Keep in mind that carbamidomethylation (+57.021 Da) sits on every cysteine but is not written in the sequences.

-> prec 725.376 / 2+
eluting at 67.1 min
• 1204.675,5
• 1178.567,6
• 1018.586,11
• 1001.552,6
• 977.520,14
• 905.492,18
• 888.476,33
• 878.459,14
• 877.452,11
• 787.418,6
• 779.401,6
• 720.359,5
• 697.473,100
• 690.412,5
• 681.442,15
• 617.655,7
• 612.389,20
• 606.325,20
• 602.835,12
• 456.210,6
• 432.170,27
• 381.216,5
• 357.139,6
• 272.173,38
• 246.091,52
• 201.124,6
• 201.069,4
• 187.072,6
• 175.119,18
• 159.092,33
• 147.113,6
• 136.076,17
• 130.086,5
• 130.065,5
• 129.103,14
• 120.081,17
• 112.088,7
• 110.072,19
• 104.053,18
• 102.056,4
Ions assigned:
y1 +R: 175.12
y2 +P: 272.17
y5 +YVR: 690.41
y7 +TN: 905.49
y8 +I: 1018.59
y9 +W: 1204.68
y9++: 602.84
b2 +MN: 246.09
b3 +W: 432.17
b9: 1178.57
y6-NH3: 787.42
y7-NH3: 888.48
y8-NH3: 1001.55
imm. M: 104.05
imm. R-NH3: 112.09
imm. Y: 136.08
imm. W: 159.09
Proposed sequence: MNWITNYVRPR [99%]
Elemental formula: C65H100N20O16S; Theoretical neutral mass: 1448.7347 Da; Matched intensity: 50%; Cleavages seen: 6 of 10; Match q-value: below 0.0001; Organism: Paracoccus denitrificans; Observed mass: 1448.737 Da; Order taken from the database: M1-N2, T5-N6, Y7-R9

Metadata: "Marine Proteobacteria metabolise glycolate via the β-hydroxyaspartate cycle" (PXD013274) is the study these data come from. The sample material stems from Paracoccus denitrificans PD1222. Sample details: strain: PD1222; material: cells; time: mid-exponential phase; extract: SDS lysate, tryptic peptides (SP3). Digest: trypsin. Data were collected on Q Exactive.